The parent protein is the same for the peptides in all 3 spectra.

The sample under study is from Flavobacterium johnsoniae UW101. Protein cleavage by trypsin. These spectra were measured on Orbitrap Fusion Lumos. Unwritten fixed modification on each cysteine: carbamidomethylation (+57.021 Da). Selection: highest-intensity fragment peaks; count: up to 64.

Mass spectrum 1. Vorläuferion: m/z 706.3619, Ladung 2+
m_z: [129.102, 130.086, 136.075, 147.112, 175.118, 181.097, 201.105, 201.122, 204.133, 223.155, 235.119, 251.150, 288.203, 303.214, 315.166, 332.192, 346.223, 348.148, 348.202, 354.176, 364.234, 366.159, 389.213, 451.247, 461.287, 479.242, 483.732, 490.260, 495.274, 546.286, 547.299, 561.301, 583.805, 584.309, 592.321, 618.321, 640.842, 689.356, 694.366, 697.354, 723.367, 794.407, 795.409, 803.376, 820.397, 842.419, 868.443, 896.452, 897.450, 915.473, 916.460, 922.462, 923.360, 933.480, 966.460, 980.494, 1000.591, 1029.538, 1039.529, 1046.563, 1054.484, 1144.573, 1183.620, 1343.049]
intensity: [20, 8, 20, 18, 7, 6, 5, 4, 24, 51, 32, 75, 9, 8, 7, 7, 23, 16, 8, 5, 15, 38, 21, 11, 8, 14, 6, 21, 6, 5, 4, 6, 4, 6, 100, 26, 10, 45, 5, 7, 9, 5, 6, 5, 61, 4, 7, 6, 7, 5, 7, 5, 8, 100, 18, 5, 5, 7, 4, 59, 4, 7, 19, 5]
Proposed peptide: MPHLLMAGATGQGK - 99%
Fragment assignments:
mz,ion
592.321,b5
933.480,y10
251.150,int. HL
820.397,y9
1046.563,y11
223.155,int. HL-CO
689.356,y8
366.159,b3
235.119,int. PH
618.321,y7
204.133,y2
389.213,y4
490.260,y5
129.102,y1-H2O
1183.620,y12
147.112,y1
348.148,b3-H2O
364.234,int. HLL
479.242,b4
451.247,a4
640.842,y13(2+)
723.367,b6
461.287,int. PHLL
130.086,y1-NH3
348.202,int. PHL
332.192,y3
315.166,y3-NH3
1029.538,y11-NH3
916.460,y10-NH3
697.354,parent-H2O(2+)
561.301,y6
495.274,int. HLLM
915.473,y10-H2O
922.462,b9
201.105,a2
803.376,y9-NH3
794.407,b7
583.805,y12-NH3(2+)

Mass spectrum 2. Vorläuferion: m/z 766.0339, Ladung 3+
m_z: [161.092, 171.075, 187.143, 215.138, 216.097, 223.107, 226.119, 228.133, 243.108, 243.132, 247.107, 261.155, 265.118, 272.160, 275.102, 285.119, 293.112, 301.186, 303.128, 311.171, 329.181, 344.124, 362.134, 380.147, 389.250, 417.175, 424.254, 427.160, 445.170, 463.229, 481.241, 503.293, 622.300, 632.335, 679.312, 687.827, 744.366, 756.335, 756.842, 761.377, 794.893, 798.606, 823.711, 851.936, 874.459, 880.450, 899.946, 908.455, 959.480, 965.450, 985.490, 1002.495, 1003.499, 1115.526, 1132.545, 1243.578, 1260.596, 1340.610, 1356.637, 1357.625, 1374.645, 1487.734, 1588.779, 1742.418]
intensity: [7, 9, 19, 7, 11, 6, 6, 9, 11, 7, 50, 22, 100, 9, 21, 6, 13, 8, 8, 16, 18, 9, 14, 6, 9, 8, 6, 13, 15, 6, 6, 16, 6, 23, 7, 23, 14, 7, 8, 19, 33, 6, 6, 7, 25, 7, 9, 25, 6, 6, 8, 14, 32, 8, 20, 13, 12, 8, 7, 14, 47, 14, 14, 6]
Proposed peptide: EYSTGGITINQEELEENKNK - 99%
Fragment assignments:
mz,ion
265.118,a2
1374.645,y11
794.893,y13(2+)
1003.499,y8
908.455,y16(2+)
874.459,y7
687.827,y11(2+)
632.335,y5
261.155,y2
275.102,b2-H2O
1132.545,y9
761.377,y6
187.143,int. IT-CO
329.181,int. TIN
311.171,int. TIN-H2O
503.293,y4
1357.625,y11-NH3
744.366,y12(2+)
362.134,b3-H2O
1588.779,y13
1487.734,y12
1002.495,y18(2+)
293.112,b2
1243.578,y10-NH3
1260.596,y10
243.108,int. NQ
216.097,int. TGG
272.160,int. GIT
389.250,y3
899.946,y16-NH3(2+)
228.133,int. IN
303.128,int. STGG
1115.526,y9-NH3
985.490,y8-H2O
679.312,y11-NH3(2+)
215.138,int. IT
243.132,int. EL
1356.637,y11-H2O
380.147,b3

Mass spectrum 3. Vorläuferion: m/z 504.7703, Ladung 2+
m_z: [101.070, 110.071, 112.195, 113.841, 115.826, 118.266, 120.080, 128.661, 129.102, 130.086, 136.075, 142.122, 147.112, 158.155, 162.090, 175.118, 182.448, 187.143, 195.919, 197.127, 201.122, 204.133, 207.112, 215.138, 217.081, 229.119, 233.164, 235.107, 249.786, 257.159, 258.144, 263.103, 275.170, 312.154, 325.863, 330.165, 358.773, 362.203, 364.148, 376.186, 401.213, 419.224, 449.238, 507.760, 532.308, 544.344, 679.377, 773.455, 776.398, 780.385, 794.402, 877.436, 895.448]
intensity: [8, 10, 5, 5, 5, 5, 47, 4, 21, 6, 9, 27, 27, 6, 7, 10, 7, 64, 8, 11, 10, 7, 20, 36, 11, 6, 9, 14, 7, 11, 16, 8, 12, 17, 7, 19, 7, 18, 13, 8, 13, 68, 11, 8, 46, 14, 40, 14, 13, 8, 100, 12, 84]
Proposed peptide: ITDFIGSQK - 99%
Fragment assignments:
mz,ion
794.402,y7
895.448,y8
419.224,y4
187.143,a2
120.080,F immonium
532.308,y5
679.377,y6
215.138,b2
147.112,y1
129.102,y1-H2O
330.165,b3
362.203,y3
312.154,b3-H2O
258.144,y2-NH3
235.107,int. DF-CO
776.398,y7-H2O
364.148,int. TDF
401.213,y4-H2O
275.170,y2
877.436,y8-H2O
197.127,b2-H2O
257.159,y2-H2O
217.081,int. TD
101.070,Q immonium
263.103,int. DF
376.186,int. DFI
130.086,y1-NH3

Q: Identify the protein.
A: Cell divisionFtsK/SpoIIIE (Fjoh_2112, A5FI23).

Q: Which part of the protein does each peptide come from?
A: EYSTGGITINQEELEENKNK (336-355), MPHLLMAGATGQGK (472-485), ITDFIGSQK (707-715).

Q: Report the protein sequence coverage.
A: 5% coverage, from 43 of 816 residues.